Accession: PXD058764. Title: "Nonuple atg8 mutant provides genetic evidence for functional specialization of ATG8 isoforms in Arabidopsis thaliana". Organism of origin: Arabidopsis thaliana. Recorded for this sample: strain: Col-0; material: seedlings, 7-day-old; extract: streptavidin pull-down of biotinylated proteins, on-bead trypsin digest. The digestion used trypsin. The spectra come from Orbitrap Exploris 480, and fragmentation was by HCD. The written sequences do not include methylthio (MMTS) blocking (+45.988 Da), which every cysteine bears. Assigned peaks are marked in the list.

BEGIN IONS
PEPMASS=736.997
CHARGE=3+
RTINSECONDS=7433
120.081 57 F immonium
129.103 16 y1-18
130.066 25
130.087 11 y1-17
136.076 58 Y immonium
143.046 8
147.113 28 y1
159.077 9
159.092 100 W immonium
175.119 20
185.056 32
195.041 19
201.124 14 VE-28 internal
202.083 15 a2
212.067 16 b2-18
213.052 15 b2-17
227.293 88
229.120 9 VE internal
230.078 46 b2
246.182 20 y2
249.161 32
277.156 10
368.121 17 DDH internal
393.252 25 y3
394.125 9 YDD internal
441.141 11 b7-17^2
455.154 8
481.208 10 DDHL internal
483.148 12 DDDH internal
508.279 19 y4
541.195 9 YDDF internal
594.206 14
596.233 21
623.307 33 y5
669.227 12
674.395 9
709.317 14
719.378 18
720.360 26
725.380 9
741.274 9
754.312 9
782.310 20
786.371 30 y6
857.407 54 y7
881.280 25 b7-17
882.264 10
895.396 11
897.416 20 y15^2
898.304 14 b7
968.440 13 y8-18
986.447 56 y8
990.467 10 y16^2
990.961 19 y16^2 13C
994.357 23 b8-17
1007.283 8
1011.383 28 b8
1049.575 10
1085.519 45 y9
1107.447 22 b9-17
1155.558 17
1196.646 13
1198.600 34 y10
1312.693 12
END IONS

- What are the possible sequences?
  DNWDDDHLIVEAYDDFVK [99%]

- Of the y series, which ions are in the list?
  y1, y2, y3, y4, y5, y6, y7, y8, y9, y10, y15 and y16.